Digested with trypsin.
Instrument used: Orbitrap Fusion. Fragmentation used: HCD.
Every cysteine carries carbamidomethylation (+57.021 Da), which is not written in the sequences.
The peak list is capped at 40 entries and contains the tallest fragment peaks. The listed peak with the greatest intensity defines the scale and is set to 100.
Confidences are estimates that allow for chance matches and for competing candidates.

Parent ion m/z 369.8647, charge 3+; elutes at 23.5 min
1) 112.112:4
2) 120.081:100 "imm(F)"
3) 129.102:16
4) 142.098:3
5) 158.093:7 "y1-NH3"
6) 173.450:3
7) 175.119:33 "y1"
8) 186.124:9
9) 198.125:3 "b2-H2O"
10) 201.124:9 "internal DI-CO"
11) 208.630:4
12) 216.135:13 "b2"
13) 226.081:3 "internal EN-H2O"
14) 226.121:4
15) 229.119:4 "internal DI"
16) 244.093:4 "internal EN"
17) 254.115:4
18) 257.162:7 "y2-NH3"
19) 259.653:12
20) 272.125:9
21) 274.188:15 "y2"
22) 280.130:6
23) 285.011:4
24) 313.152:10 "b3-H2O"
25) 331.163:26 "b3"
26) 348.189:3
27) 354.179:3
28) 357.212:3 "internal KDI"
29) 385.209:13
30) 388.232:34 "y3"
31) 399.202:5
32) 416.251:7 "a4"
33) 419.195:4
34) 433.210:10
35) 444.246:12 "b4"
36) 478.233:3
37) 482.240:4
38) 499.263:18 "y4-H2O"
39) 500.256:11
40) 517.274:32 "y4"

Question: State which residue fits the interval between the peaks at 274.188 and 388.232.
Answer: The step is 114.044; asparagine (N) has residue mass 114.043 and matches it.

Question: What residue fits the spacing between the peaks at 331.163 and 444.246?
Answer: With a residue mass of 113.084, leucine or isoleucine (L/I) matches the gap of 113.083.

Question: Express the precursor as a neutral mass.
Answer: Neutral mass = 3 × (m/z − 1.00728) = 1106.572 Da.

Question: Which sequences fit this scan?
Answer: SKDIFENVR [99%]